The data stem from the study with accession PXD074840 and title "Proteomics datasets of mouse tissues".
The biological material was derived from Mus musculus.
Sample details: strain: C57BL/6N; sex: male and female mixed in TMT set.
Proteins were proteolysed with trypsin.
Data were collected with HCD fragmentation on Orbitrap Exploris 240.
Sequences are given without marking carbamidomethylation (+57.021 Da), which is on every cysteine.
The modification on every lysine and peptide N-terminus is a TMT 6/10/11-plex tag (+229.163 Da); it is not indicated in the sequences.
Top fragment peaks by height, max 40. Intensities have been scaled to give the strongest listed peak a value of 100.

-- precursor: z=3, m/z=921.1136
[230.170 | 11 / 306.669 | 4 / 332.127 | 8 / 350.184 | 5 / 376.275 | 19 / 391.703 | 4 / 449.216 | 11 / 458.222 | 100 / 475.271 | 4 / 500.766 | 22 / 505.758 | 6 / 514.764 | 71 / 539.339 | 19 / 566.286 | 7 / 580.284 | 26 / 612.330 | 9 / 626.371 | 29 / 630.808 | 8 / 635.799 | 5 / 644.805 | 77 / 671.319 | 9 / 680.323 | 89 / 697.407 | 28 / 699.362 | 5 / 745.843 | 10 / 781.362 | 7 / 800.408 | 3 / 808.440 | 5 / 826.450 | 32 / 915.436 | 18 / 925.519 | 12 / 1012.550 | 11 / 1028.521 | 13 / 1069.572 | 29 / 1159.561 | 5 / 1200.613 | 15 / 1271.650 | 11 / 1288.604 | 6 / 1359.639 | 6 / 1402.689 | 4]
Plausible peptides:
1) ASSHSTDLMEAMAMGSVEASYK (0.99)
Precursor error: +0.6 ppm
Intensity explained: 95%
Backbone bonds with an ion: 19 of 21
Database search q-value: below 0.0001
Taxon: Mus musculus
Order taken from the database: A1-S3
Explained peaks:
* 230.170 = intact tag
* 306.669 = b_4++
* 332.127 = internal MEA
* 350.184 = b_5++
* 376.275 = y_1
* 391.703 = b_6-H2O++
* 449.216 = b_7-H2O++
* 458.222 = b_7++
* 475.271 = b_3
* 505.758 = b_8-H2O++
* 514.764 = b_8++
* 539.339 = y_2
* 580.284 = b_9++
* 612.330 = b_4
* 626.371 = y_3
* 635.799 = b_10-H2O++
* 644.805 = b_10++
* 671.319 = b_11-H2O++
* 680.323 = b_11++
* 697.407 = y_4
* 699.362 = b_5
* 745.843 = b_12++
* 781.362 = b_13++
* 800.408 = b_6
* 808.440 = y_5-H2O
* 826.450 = y_5
* 915.436 = b_7
* 925.519 = y_6
* 1012.550 = y_7
* 1028.521 = b_8
* 1069.572 = y_8
* 1159.561 = b_9
* 1200.613 = y_9
* 1271.650 = y_10
* 1288.604 = b_10
* 1359.639 = b_11
* 1402.689 = y_11